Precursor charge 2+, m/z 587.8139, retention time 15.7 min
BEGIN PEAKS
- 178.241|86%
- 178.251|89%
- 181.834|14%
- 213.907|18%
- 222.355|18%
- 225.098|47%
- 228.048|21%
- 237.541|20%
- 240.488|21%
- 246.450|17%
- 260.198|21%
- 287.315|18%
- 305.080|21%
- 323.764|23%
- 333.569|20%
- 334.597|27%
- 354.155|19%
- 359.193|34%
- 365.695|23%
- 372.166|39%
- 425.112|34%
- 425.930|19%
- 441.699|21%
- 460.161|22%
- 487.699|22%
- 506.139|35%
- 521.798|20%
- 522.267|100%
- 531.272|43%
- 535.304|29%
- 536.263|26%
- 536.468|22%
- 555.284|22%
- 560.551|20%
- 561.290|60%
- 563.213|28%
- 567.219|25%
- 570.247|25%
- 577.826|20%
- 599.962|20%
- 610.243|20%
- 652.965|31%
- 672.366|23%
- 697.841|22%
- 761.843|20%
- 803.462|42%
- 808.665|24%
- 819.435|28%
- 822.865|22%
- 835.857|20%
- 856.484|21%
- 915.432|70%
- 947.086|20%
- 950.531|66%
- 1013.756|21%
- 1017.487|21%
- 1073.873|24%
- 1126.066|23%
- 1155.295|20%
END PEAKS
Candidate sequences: {"SHFKQSAEKL": "fairly high"}
Molecular formula: C52H83N15O16
Calculated mass: 1173.6142 Da
Error: -0.8 ppm
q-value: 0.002
Precursor neutral mass: 1173.613 Da
Stretches of unproven order: S1-H2, K4-E8
Fragment annotation:
mz,ion
260.198,y2 +KL
803.462,y7
950.531,y8 +F
225.098,b2 +SH
372.166,b3 +F
915.432,b8
522.267,b9^2 +K
354.155,b3-18

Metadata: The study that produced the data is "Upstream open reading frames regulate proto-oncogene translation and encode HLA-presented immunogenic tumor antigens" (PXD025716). The analysed material came from Homo sapiens. Sample details: material: CD34-enriched hematopoietic progenitor cells from mobilized blood; clinical group: benign (no hematological malignancy); extract: HLA class I peptides (W6/32 immunoaffinity); method: nano-LC-MS/MS, Orbitrap Fusion Lumos, CID, positive. Sample preparation did not include digestion with a protease. Fragmentation | CID.